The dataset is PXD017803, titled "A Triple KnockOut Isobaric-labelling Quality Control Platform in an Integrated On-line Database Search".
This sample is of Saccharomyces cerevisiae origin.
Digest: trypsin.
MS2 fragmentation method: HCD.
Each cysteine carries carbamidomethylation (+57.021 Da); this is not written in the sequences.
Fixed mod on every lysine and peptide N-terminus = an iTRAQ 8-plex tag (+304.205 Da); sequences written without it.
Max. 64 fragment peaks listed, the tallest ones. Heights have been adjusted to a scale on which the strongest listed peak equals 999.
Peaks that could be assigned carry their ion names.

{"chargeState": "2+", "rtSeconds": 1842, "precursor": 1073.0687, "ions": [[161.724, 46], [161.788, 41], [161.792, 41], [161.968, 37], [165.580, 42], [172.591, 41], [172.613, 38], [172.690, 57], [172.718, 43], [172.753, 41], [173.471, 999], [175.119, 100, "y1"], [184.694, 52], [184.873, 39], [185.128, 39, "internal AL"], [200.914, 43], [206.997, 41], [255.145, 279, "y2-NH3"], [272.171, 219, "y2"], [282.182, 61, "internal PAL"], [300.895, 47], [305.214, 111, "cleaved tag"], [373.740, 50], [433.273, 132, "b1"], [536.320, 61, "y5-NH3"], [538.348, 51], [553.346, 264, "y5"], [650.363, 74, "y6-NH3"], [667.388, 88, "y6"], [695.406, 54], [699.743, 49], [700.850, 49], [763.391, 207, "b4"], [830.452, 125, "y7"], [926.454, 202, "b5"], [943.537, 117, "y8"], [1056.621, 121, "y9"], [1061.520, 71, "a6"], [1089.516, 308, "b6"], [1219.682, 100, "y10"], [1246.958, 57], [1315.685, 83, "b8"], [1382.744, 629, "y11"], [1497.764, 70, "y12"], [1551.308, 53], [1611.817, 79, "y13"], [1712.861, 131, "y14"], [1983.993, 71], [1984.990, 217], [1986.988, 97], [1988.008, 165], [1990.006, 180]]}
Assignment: QTNDYYILYNPALPR, probability 99%
Elemental formula: C92[13C]7H149N24[15N]O28
Calculated monoisotopic mass: 2144.1209 Da
Precursor mass error: +0.9 ppm
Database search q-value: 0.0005
Protein match: General transcriptional corepressor TUP1 (TUP1, P16649)
Protein positions: 317-331
Taxon: Saccharomyces cerevisiae
Neutral mass: 2144.123 Da
Residues whose order the peaks leave open: P11-L13